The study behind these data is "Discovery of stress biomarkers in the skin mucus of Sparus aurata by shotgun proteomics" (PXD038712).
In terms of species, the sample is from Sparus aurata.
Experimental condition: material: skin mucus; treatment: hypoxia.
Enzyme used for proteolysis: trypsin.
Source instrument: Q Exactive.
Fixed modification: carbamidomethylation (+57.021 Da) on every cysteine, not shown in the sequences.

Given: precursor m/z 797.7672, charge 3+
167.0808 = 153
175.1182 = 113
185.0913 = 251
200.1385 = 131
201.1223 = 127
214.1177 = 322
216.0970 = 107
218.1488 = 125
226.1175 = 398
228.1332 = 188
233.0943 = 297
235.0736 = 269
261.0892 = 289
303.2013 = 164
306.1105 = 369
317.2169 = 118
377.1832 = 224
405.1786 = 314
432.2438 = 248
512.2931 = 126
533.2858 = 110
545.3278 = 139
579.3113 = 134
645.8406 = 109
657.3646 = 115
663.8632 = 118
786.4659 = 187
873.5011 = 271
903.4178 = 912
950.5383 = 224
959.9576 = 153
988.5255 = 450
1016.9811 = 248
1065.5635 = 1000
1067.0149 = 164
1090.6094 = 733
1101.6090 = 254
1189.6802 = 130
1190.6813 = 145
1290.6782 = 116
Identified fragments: 1065.56 b9; 988.53 y10; 226.12 internal PQ; 873.50 y9; 1101.61 y11; 432.24 y4; 950.54 b8; 228.13 b2; 786.47 y8; 545.33 y5; 200.14 a2; 201.12 y2-NH3; 512.29 b4; 218.15 y2; 317.22 y3; 663.86 y13++; 1290.68 b11; 533.29 b9++; 645.84 b11++; 216.10 internal SGA
Rank 1: VQQRPLLDDPQLDSGALIDVAK
How sure: 0.99
PTMs: none; Error: -0.3 ppm; Share of listed intensity explained: 45%; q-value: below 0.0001; Observed mass: 2390.280 Da; Order not shown by the fragments: V1-Q2, Q3-R4, P5-D8, P10-Q11, G15-L17, A21-K22